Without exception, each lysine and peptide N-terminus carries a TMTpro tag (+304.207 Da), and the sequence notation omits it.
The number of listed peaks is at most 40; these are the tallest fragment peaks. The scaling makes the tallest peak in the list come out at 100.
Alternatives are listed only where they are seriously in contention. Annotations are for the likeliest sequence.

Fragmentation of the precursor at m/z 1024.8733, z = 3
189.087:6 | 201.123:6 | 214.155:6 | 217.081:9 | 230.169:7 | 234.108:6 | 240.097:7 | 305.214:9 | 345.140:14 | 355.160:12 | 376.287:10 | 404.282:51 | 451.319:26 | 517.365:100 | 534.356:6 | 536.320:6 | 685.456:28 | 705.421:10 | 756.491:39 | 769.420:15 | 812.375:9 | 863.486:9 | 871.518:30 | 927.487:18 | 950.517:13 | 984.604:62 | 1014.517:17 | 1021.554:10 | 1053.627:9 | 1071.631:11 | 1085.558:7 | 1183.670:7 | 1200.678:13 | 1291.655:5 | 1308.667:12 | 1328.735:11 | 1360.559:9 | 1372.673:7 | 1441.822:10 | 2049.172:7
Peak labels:
  451.319 y1 +K
  769.420 y4 +GNM[Oxidation]
  927.487 y6 +GT
  1014.517 y7 +S
  1085.558 y8 +A
  1372.673 y11 +GTE
  404.282 b1 +V
  517.365 b2 +I
  685.456 b4 +PA
  756.491 b5 +A
  871.518 b6 +D
  984.604 b7 +L
  1071.631 b8 +S
  1200.678 b9 +E
  1328.735 b10 +Q
  1441.822 b11 +I
  534.356 y2-CH4SO
  705.421 y4-CH4SO
  863.486 y6-CH4SO
  950.517 y7-CH4SO
  1021.554 y8-CH4SO
  1308.667 y11-CH4SO
  1053.627 b8-H2O
  376.287 a1
  189.087 internal-ST
  201.123 internal-LS
  217.081 internal-SE
  345.140 internal-SEQ
  355.160 internal-PAAD
  305.214 intact tag
Peptide: VIPAADLSEQISTAGTEASGTGNM[Oxidation]K 99%
Mods: oxidation on M24; Calculated mass: 3071.5942 Da; Precursor error: +1.3 ppm; Matched intensity: 89%; Backbone bonds with an ion: 16 of 24; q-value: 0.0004; Observed mass: 3071.598 Da

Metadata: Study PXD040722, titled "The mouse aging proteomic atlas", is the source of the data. The sample analysed here came from Mus musculus. Peptides were generated by digestion with trypsin. The mass spectrometer used for acquisition was Orbitrap Fusion Lumos.